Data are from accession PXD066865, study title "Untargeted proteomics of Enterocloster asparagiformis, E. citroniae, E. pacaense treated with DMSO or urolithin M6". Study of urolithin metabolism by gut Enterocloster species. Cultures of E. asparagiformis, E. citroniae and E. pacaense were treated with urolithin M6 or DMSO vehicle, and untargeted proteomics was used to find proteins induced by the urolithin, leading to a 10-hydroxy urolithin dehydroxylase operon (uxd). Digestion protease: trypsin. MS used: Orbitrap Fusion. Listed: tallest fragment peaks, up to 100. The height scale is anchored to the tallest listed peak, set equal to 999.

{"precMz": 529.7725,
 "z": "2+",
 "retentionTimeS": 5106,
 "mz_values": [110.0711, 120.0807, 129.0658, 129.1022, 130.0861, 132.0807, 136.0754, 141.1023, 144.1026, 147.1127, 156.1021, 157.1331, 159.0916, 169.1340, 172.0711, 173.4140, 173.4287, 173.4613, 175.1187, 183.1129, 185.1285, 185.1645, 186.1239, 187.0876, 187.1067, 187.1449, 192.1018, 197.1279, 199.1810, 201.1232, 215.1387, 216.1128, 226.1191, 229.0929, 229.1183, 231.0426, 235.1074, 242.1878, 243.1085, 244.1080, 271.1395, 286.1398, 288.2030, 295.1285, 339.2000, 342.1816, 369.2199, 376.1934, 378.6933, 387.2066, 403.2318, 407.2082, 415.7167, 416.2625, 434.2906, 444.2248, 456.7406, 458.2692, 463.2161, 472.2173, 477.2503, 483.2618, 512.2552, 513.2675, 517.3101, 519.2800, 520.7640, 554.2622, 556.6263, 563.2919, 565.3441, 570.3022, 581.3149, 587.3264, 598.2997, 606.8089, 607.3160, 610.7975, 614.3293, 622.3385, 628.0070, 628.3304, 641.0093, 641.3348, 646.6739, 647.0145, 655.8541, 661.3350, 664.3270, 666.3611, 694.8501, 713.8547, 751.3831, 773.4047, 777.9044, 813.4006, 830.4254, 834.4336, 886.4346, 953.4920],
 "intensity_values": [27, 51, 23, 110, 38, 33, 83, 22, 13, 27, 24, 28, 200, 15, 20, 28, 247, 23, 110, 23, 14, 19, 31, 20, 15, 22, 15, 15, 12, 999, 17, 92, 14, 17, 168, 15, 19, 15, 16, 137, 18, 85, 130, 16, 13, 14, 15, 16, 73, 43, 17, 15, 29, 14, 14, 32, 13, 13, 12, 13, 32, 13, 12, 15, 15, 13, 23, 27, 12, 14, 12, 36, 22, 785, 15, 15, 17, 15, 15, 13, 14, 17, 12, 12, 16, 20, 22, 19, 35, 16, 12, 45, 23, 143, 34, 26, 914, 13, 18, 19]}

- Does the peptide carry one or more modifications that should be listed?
  No, none to report.

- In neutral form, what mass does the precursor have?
  1057.530 Da; that is (m/z − 1.00728) times 2.

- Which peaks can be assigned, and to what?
  y(1) +R	175.1187
y(2) +I	288.2030
y(3) +Q	416.2625
y(5) +GN	587.3264
y(6) +W	773.4047
y(6)^2	387.2066
y(7) +G	830.4254
y(7)^2	415.7167
b(2) +DI	229.1183
b(3) +G	286.1398
b(4) +W	472.2173
y(5)-NH3	570.3022
y(6)-NH3^2	378.6933
y(7)-NH3	813.4006
y(7)-NH3^2	407.2082
a(2)	201.1232
a(4)	444.2248
precursor-H2O^2	520.7640
internal GN	172.0711
internal GW-CO	216.1128
internal NQ	243.1085
internal GW	244.1080
imm(W)	159.0916

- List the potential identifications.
    DIGWGNQIR (prob. 99%)

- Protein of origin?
  Peptide chain release factor 2 (prfB, C0CVC7, [Clostridium] asparagiforme), residues 276 to 284.

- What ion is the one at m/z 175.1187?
  m/z 175.1187 is labelled y(1), which refers to the last residue (R), charge 1+.

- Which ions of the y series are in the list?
  y1, y2, y3, y5, y6 and y7.

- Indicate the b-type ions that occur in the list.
  b2, b3 and b4.